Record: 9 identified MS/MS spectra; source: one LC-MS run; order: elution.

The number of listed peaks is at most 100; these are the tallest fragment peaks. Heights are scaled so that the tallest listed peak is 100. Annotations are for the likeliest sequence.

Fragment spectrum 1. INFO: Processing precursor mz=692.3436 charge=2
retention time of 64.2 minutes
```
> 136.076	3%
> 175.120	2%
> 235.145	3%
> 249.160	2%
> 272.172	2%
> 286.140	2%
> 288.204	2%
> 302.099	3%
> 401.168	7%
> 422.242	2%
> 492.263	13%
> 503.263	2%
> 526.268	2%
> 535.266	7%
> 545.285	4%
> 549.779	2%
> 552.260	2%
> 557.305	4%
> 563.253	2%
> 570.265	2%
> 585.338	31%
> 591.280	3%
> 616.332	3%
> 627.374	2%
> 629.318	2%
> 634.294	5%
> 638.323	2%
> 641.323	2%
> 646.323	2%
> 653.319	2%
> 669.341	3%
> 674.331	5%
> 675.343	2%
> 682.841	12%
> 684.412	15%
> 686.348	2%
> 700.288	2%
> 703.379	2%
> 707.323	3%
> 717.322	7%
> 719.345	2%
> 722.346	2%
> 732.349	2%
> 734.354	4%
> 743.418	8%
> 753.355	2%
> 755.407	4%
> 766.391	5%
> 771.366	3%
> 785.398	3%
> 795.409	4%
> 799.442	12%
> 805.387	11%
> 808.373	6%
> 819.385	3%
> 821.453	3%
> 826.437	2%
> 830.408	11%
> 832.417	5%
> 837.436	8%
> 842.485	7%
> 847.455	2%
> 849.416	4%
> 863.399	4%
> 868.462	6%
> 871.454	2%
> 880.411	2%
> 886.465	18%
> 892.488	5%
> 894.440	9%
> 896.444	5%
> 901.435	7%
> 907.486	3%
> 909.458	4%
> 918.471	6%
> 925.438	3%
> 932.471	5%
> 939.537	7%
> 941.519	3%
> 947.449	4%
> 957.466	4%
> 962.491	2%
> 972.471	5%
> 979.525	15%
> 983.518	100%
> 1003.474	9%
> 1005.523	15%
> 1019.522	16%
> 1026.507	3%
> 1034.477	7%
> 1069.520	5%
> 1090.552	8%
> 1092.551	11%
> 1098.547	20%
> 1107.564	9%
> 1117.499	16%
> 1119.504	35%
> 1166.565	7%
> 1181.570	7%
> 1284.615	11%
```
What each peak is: y1 at 175.120 | b3 at 286.140 | y2 at 288.204 | GED internal at 302.099 | b4 at 401.168 | y9(2+) at 492.263 | y10(2+) at 549.779 | y5 at 585.338 | y12-17(2+) at 634.294 | y6 at 684.412 | y7 at 799.442 | y8-18 at 868.462 | y8 at 886.465 | y9 at 983.518 | y10 at 1098.547 | y12 at 1284.615
Top candidate: VGEDPSDVPEALR - 99%

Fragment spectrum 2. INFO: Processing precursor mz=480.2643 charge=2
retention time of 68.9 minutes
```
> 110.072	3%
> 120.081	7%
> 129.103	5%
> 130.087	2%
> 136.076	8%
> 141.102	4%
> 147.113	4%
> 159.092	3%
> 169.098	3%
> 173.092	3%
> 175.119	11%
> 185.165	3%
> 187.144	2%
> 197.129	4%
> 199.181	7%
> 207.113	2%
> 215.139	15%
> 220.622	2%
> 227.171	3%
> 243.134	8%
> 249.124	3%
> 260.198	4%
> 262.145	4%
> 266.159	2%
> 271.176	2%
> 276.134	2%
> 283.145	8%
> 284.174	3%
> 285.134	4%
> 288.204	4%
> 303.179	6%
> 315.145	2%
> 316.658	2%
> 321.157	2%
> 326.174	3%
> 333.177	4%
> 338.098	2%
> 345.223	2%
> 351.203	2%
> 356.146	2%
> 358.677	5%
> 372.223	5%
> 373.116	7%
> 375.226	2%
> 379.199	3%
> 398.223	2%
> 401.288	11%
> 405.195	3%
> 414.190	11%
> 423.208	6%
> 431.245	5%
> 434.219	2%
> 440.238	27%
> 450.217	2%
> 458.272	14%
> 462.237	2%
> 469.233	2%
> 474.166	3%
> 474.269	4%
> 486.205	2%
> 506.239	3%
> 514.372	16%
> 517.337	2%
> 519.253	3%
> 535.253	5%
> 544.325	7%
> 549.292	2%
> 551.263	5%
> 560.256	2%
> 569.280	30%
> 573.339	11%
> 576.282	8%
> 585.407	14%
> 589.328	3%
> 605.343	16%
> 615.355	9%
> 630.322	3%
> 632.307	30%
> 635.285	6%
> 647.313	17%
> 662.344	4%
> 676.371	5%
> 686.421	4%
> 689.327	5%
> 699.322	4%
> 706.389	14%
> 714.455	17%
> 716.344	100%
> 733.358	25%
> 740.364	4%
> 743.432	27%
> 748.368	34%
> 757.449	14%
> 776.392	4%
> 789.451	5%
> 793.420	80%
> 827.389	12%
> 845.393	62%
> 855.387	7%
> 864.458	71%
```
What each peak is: y1-18 at 129.103 | y1-17 at 130.087 | y1 at 147.113 | a2 at 199.181 | y2 at 260.198 | y5(2+) at 316.658 | y3 at 375.226 | y4 at 535.253 | y5 at 632.307 | y6 at 733.358
Top candidate: LLTPC[Carbamidomethyl]DLK - 90%

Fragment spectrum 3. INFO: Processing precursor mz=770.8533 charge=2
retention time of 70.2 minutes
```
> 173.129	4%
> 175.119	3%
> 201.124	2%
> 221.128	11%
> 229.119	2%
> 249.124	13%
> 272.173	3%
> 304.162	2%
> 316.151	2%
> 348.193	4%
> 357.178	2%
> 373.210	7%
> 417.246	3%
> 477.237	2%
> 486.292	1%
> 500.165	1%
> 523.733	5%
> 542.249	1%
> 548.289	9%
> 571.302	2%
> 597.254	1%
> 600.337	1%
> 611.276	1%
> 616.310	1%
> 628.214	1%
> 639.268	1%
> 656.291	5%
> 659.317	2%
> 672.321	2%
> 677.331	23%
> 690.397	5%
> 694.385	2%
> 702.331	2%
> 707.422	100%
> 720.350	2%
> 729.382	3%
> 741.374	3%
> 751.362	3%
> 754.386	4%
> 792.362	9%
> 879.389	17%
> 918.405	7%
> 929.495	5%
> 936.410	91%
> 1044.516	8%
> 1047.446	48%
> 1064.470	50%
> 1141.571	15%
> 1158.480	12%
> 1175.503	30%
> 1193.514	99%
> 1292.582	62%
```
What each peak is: y1 at 175.119 | VE-28 internal at 201.124 | a2 at 221.128 | VE internal at 229.119 | b2 at 249.124 | y2 at 304.162 | b3 at 348.193 | VEQ internal at 357.178 | y3 at 417.246 | b4 at 477.237 | y9-18(2+) at 523.733 | y4 at 548.289 | y5-18 at 659.317 | y5 at 677.331 | y6 at 792.362 | y7 at 879.389 | y8-18 at 918.405 | y8 at 936.410 | y9-17 at 1047.446 | y9 at 1064.470 | y10-18 at 1175.503 | y10 at 1193.514 | y11 at 1292.582
Top candidate: TFVEQGSDEMLER - 99%

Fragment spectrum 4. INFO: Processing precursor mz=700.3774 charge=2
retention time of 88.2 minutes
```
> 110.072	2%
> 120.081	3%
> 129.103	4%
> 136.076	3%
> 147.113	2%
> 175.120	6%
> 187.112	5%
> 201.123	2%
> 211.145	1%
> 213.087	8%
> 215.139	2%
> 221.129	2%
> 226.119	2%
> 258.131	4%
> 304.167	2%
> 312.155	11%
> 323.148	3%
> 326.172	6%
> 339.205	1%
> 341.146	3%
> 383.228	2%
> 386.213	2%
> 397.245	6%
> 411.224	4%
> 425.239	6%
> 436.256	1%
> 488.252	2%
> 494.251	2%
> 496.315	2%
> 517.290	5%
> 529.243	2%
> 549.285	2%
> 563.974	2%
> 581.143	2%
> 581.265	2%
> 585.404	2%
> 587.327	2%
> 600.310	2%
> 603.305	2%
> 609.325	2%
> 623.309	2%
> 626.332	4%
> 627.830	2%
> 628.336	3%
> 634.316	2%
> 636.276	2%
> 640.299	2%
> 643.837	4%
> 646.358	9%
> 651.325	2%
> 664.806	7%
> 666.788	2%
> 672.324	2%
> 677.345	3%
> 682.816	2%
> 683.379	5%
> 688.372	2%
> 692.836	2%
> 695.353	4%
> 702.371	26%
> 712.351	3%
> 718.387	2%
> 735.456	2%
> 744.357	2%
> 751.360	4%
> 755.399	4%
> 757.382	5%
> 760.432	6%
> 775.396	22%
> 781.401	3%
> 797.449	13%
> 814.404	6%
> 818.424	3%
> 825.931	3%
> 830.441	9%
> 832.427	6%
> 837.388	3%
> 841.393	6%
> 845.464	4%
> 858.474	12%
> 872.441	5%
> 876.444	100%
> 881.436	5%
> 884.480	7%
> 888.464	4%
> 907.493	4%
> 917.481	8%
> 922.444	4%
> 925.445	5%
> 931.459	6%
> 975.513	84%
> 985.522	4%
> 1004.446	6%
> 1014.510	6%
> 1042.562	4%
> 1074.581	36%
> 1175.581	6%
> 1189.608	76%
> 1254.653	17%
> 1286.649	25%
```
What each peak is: y1 at 175.120 | VT internal at 201.123 | b2 at 211.145 | PD internal at 213.087 | LT internal at 215.139 | PDV internal at 312.155 | b3 at 326.172 | a4 at 397.245 | PDVV internal at 411.224 | b4 at 425.239 | y11(2+) at 643.837 | y5 at 646.358 | y6-18 at 757.382 | y6 at 775.396 | y7 at 876.444 | y8 at 975.513 | y9 at 1074.581 | y10 at 1189.608
Top candidate: LPDVVTEEQLTR - 99%

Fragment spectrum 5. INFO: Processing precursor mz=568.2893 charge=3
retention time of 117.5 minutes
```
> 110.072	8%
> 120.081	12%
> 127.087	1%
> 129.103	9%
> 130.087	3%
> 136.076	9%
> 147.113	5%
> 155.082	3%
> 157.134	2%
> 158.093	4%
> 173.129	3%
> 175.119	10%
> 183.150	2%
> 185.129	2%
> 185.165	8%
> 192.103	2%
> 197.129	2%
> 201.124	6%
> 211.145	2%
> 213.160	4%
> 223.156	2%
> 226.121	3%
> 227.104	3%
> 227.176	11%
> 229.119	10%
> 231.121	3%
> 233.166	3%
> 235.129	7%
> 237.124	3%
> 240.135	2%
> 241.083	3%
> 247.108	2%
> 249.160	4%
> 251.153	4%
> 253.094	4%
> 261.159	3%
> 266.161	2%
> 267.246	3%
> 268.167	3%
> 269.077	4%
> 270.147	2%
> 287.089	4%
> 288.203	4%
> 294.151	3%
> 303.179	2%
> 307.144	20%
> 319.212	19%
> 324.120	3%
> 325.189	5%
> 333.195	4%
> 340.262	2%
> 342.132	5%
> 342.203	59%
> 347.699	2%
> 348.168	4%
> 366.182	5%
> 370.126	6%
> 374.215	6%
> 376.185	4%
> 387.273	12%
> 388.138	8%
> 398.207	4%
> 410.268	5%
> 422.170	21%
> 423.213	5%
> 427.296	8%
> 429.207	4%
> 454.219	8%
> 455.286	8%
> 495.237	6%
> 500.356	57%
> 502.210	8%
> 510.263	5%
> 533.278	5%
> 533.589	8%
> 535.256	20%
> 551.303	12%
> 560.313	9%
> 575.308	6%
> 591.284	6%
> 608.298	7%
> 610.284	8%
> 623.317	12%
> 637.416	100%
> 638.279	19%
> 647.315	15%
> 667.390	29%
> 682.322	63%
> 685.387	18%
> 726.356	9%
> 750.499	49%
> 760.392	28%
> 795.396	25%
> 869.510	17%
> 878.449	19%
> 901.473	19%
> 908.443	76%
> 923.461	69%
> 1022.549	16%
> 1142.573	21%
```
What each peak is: imm(H) at 110.072 | imm(F) at 120.081 | y1-18 at 129.103 | y1-17 at 130.087 | y1 at 147.113 | b2 at 266.161 | y2 at 307.144 | FLD internal at 376.185 | y6(2+) at 398.207 | y3 at 422.170 | y4 at 535.256 | b5 at 623.317 | y5 at 682.322 | y6 at 795.396 | b8 at 908.443
Top candidate: KHIEDVDALFLDC[Carbamidomethyl]K - 99%

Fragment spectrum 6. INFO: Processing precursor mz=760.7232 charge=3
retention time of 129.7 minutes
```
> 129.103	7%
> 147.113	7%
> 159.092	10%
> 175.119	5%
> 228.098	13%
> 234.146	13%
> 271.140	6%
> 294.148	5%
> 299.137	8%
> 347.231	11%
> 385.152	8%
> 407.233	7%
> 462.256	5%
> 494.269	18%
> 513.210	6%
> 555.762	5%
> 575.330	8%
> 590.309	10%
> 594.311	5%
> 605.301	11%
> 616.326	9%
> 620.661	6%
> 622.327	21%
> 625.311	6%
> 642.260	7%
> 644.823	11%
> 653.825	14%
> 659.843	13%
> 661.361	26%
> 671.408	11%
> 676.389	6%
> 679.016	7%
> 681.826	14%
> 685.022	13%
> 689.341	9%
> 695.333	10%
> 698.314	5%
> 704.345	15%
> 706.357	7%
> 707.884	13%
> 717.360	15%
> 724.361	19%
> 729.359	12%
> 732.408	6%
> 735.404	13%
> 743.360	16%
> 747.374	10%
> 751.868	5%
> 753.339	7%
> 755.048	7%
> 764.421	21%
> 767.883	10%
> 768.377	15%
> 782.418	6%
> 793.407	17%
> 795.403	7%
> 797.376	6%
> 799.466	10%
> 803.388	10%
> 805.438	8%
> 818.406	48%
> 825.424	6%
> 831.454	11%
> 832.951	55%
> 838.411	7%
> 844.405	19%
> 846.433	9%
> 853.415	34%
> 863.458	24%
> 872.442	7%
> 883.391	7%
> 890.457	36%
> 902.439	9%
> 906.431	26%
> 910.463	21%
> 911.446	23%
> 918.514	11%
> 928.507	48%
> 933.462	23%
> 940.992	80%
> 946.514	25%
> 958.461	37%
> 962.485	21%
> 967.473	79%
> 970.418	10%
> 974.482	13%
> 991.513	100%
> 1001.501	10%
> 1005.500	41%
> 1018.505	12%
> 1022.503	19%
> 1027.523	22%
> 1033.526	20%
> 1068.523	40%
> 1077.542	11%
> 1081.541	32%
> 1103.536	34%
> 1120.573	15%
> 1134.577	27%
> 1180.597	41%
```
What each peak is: y1-18 at 129.103 | y1 at 147.113 | b2 at 228.098 | y2 at 234.146 | a3 at 271.140 | b3 at 299.137 | y3 at 347.231 | y4 at 462.256 | y6 at 676.389 | b12(2+) at 681.826 | y18(3+) at 685.022 | y12(2+) at 707.884 | b13-18(2+) at 729.359 | p-17(3+) at 755.048 | y13(2+) at 764.421 | y7 at 805.438 | y14(2+) at 832.951 | b15-18(2+) at 844.405 | b15(2+) at 853.415 | y15(2+) at 890.457 | y8 at 918.514 | y16(2+) at 940.992 | b17-18(2+) at 958.461 | b17(2+) at 967.473 | y17(2+) at 991.513 | y18-17(2+) at 1018.505 | b9 at 1022.503 | y9 at 1033.526
Top candidate: [Acetyl]-ANATTDHLRPQDLETLDISK - 99%

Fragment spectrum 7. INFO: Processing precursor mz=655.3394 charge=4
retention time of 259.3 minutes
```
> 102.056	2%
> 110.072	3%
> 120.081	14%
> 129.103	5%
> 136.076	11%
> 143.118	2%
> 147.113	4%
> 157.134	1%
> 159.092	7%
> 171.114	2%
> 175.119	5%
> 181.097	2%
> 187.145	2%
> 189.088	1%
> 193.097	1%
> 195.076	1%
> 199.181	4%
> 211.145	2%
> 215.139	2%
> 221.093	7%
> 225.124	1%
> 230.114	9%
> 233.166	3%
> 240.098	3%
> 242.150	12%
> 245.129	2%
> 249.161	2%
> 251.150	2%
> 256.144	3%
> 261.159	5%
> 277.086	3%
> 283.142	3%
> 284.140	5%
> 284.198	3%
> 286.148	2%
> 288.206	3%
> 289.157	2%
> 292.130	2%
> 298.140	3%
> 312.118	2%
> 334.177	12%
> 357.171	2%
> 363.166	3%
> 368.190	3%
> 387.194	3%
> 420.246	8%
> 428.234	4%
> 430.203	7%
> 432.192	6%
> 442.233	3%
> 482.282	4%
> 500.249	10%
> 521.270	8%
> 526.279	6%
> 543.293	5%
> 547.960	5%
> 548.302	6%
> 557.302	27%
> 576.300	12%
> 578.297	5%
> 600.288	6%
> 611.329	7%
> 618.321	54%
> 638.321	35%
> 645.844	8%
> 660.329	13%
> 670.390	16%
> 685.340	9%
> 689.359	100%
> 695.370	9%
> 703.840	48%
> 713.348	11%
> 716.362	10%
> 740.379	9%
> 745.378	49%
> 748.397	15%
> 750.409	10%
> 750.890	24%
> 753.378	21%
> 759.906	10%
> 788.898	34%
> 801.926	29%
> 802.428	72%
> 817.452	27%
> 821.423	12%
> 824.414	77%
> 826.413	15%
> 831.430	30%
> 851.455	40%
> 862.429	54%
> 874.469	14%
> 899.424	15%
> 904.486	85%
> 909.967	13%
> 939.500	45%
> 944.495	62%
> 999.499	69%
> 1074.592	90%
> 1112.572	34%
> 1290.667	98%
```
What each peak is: imm(E) at 102.056 | imm(H) at 110.072 | imm(F) at 120.081 | imm(W) at 159.092 | y1 at 175.119 | b2 at 230.114 | y2-17 at 245.129 | b3-18 at 283.142 | LLG internal at 284.198 | b4-18 at 430.203 | y5 at 521.270 | y6 at 618.321 | y12(2+) at 660.329 | y7 at 689.359 | b6-18 at 713.348 | y14(2+) at 745.378 | y15(2+) at 801.926 | y16(2+) at 851.455 | b7-18 at 899.424 | y9 at 939.500 | y17(2+) at 944.495 | b9-17 at 1112.572
Top candidate: QTAFPWWVLLGHNEHIAPSTASR - 99%

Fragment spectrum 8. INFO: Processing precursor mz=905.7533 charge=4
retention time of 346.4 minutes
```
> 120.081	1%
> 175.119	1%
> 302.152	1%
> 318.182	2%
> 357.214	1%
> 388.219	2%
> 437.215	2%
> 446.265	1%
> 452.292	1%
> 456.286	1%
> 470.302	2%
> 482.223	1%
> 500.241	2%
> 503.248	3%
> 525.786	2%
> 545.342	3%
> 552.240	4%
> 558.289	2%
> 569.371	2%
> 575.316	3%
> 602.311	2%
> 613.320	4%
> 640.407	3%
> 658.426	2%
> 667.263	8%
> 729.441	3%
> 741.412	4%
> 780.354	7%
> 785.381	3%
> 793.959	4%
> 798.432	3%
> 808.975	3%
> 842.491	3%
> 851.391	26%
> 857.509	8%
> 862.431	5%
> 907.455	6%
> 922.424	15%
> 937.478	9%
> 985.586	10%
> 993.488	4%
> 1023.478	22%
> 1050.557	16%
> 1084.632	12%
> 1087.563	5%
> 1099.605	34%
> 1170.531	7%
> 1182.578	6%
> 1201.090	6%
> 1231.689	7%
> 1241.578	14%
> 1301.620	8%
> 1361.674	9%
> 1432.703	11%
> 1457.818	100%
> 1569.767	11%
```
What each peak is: imm(F) at 120.081 | y1 at 175.119 | GLVS internal at 357.214 | y4 at 446.265 | b10(2+) at 525.786 | y5 at 545.342 | b11(2+) at 575.316 | PDSSIL internal at 613.320 | y6-18 at 640.407 | y6 at 658.426 | y9 at 857.509 | b8-18 at 862.431 | b9 at 937.478 | y11 at 985.586 | b10 at 1050.557 | y12 at 1084.632 | y22(2+) at 1099.605 | y15 at 1457.818
Top candidate: DKHDASLLGLVSSVPDSSILKPEFVGAGAALVAVTR - 90%

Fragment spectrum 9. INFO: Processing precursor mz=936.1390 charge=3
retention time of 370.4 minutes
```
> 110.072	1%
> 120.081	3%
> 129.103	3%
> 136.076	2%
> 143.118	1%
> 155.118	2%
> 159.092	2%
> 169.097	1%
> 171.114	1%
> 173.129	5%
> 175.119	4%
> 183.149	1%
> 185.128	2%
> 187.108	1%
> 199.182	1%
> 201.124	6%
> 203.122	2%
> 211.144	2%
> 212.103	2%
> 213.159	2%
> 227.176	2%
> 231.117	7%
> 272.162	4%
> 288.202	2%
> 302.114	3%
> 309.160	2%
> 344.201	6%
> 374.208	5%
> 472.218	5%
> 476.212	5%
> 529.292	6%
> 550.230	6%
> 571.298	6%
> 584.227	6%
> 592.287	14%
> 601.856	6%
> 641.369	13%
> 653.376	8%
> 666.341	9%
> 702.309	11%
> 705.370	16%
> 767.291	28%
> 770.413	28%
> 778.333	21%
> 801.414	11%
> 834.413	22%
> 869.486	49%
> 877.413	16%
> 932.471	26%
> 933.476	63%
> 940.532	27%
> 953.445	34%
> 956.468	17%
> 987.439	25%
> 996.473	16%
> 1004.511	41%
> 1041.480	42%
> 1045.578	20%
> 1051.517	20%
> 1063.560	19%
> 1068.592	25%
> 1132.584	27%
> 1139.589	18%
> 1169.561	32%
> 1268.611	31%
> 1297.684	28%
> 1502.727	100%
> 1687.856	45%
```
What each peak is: imm(W) at 159.092 | y1 at 175.119 | a2 at 203.122 | b2 at 231.117 | b3 at 344.201 | y3 at 374.208 | DGLW internal at 472.218 | y5 at 592.287 | y6-64 at 641.369 | y6 at 705.370 | y7-64 at 770.413 | b8 at 801.414 | y7 at 834.413 | y8-64 at 869.486 | y8 at 933.476 | y9 at 1004.511 | y10 at 1132.584 | y13-64 at 1297.684
Top candidate: VMILATDGLWDVMSAAQAVEIAM[Oxidation]QAR - 90%

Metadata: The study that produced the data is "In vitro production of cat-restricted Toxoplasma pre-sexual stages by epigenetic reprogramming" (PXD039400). Organisms in this study: Homo sapiens and Toxoplasma gondii RH. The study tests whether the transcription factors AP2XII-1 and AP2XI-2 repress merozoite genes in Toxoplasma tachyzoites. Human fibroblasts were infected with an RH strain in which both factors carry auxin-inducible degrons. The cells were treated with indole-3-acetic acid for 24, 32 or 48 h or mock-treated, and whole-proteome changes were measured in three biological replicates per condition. Conditions of this sample: strain: RH AP2XII-1 mAID / AP2XI-2 mAID; material: infected human foreskin fibroblast cells; genotype: AP2XII-1 and AP2XI-2 conditional double knockdown (auxin-inducible degron); treatment: indole-3-acetic acid (AP2 depletion); time: 48 h; medium: DMEM with 10% fetal bovine serum. Digestion enzyme: trypsin. Instrument | Q Exactive HF.